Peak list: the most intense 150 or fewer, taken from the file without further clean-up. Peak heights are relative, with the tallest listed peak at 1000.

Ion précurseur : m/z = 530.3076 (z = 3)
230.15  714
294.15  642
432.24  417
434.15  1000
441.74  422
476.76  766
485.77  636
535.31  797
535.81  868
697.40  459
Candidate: ISRKPDTTAVIIM(+15.99)K
Match confidence: fairly confident
Lower-ranked matches: none found
Mods: oxidation on M13 | Theoretical neutral mass: 1587.9018 Da | Error: -0.5 ppm | Backbone bonds with an ion: 4 of 13 | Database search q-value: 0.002 | Observed mass: 1587.901 Da | Residues whose order the peaks leave open: I1-D6, T7-A9, M13-K14
Matched peaks:
230.15 y2-CH4SO
294.15 y2
441.74 b8-NH3^2
476.76 b9-H2O^2
485.77 b9^2
535.31 b10^2
535.81 b10^2 isotope
697.40 b6

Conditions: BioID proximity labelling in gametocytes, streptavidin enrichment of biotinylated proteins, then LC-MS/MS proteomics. Experimental condition: organism: Plasmodium falciparum. Proteins were cut into peptides with trypsin. Fragmented by HCD.